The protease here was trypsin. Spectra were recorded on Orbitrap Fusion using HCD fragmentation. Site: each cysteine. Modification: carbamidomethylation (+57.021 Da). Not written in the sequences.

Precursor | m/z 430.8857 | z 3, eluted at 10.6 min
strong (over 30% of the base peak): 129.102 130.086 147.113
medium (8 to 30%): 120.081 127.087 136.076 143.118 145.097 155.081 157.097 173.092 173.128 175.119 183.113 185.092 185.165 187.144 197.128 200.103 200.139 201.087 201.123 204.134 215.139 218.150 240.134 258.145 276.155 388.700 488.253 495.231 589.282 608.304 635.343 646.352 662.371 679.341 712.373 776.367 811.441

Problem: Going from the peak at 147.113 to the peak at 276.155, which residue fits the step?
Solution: The peaks are 129.042 apart, matching glutamate (E) with residue mass 129.043.

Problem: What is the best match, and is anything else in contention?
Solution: LSDAKEEEIEK
Confidence: very strong, 99%

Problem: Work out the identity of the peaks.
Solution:
y1-H2O	129.102
y1-NH3	130.086
y1	147.113
a2	173.128
b2-H2O	183.113
b2	201.123
b5^2+	258.145
y2	276.155
y8^2+	488.253
y10^2+	589.282
y6	776.367

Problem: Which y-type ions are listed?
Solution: y1, y2, y6, y8 and y10.

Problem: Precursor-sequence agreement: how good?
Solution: Calculation gives m/z 430.8856, hence an error of +0.2 ppm.

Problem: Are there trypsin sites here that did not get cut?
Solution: The missed-cleavage count is 1, with no cut after K5.